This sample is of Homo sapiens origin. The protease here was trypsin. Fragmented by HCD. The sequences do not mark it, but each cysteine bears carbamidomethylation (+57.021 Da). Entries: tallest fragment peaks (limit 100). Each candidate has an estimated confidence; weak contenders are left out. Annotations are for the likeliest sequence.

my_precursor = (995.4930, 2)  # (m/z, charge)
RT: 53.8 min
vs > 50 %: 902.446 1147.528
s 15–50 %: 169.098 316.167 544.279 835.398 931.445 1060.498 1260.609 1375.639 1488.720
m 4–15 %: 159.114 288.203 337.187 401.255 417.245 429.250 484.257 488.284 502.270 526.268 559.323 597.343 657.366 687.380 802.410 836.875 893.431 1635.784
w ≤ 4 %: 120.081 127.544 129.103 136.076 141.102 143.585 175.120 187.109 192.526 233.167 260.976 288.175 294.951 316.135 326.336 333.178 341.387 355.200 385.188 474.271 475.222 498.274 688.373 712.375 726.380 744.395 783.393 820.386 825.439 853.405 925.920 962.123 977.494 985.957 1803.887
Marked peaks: 175.12 = y1; 288.20 = y2; 417.25 = y3; 488.28 = y4; 559.32 = y5; 687.38 = y6; 802.41 = y7; 931.45 = y8; 1060.50 = y9; 1147.53 = y10; 1260.61 = y11; 1375.64 = y12; 1488.72 = y13; 1635.78 = y14; 1803.89 = y16; 902.45 = y16++; 187.11 = b2; 355.20 = b4; 502.27 = b5; 893.43 = y16-H2O++; 169.10 = b2-H2O; 337.19 = b4-H2O; 484.26 = b5-H2O; 597.34 = b6-H2O; 712.38 = b7-H2O; 159.11 = a2; 474.27 = a5; 316.17 = internal-PAF; 429.25 = internal-PAFI; 544.28 = internal-PAFID; 657.37 = internal-PAFIDI; 120.08 = immonium F
Putative peptide: SVPAFIDISEEDQAAELR (confidence 99%)
Modifications: none
Calculated monoisotopic mass: 1988.9691 Da
Protein's organism: Homo sapiens
Precursor neutral mass: 1988.971 Da